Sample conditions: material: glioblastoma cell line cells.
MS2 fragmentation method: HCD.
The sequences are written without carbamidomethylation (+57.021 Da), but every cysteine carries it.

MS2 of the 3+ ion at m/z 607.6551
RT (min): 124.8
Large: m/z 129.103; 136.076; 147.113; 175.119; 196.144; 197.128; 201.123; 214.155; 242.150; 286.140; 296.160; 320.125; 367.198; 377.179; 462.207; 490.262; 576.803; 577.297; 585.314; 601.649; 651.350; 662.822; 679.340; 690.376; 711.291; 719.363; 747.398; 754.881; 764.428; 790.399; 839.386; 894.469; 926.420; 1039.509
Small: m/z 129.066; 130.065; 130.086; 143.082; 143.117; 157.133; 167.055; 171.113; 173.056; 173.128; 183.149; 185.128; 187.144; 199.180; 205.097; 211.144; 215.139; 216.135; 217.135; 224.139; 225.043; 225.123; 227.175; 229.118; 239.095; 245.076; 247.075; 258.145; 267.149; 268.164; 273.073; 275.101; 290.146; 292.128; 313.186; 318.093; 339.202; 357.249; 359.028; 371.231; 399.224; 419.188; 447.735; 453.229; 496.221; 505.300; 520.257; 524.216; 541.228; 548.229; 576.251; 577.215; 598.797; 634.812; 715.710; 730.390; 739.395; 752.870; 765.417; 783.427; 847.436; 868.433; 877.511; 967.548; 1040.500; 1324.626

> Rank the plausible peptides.
QLAALGDILSKYEEDR, 0.99

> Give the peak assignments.
ion	m/z
prec-H2O+++	601.649
y11++	662.822
y12++	719.363
y14++	790.399
b3-NH3+	296.160
y1+	175.119
y7+	926.420
a2+	214.155
y13++	754.881
y5+	711.291
imm(Y)	136.076
b4-NH3+	367.198
y8+	1039.509
y9++	576.803
b7-H2O+	651.350
b2+	242.150
int. LGD	286.140
y6+	839.386
int. LS	201.123
b8-H2O+	764.428
y2+	290.146
b2-H2O+	224.139
y8++	520.257
y4+	548.229
int. IL-CO	199.180
int. GD	173.056
int. LA-CO	157.133
b2-NH3+	225.123
int. LA	185.128
int. ED	245.076
int. LS-CO	173.128
y3+	419.188
int. DI	229.118
b8-NH3+	765.417
b3+	313.186
int. LG-CO	143.117
int. IL	227.175
y11+	1324.626
int. SK	216.135
int. LG	171.113
b9-H2O+	877.511
int. AA	143.082
int. LGDI	399.224

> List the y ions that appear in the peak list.
y1, y2, y3, y4, y5, y6, y7, y8, y9, y11, y12, y13 and y14.

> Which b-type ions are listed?
b2 and b3.

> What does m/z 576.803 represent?
The ion observed at m/z 576.803 is y9++. It represents the last 9 residues (ILSKYEEDR), charge 2+.

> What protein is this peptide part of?
Rho guanine nucleotide exchange factor 11 (ARHGEF11, O15085), residues 453 to 468.